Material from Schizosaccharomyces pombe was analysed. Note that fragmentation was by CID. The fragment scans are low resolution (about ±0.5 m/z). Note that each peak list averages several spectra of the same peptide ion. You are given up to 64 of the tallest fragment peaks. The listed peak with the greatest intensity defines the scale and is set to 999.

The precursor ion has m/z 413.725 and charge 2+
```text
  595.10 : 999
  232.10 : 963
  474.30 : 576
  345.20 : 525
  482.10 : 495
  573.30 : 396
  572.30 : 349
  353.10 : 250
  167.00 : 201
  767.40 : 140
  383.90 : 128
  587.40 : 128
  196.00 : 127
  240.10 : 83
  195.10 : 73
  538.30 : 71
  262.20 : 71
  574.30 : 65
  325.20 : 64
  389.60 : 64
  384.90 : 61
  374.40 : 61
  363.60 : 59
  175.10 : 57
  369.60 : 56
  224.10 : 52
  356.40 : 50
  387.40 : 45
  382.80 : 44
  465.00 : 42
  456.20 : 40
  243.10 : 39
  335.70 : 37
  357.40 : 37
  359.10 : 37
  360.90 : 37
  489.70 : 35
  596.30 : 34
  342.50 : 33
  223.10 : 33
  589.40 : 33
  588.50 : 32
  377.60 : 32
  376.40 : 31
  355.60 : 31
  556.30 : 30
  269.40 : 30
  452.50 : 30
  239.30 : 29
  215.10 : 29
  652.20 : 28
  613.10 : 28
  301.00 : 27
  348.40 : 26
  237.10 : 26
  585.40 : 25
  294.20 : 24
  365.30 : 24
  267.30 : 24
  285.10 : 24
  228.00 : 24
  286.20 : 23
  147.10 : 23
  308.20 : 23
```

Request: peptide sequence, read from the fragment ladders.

Precursor m/z 413.725 at 2+ works out to 825.435 Da neutral mass.

y ladder, read from the C-terminal end, beginning with water plus a proton (19.018):
y1 175.10: +156.08 = R
y2 232.10: +57.00 = G
y3 345.20: +113.10 = L/I
y4 474.30: +129.10 = E
y5 587.40: +113.10 = L/I
Taking the last y ion from MH+ leaves 239.04 = a gap (residues unknown)

Series: b; read from: N-terminus; start: a proton (1.007):
b 240.10: +239.09 = a gap (residues unknown)
b 353.10: +113.00 = L/I
b 482.10: +129.00 = E
b 595.10: +113.00 = L/I
b 652.20: +57.10 = G
From the final b ion to the whole peptide (MH+ minus water): 156.23 = R

Result: [239.09 Da]LELGR, incomplete where a mass is shown. Read L as L or I.

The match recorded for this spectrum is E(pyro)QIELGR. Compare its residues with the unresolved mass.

239.09 = E(pyro)Q (calculated 239.091)
Calculated mass 825.434 Da; observed 825.435 Da.

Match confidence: confident
Marked peaks:
595.10,b5
232.10,y2
474.30,y4
345.20,y3
482.10,b4
353.10,b3
587.40,y5
240.10,b2
325.20,a3
175.10,y1
456.20,y4-H2O
223.10,b2-NH3
588.50,y5 iso1
215.10,y2-NH3
652.20,b6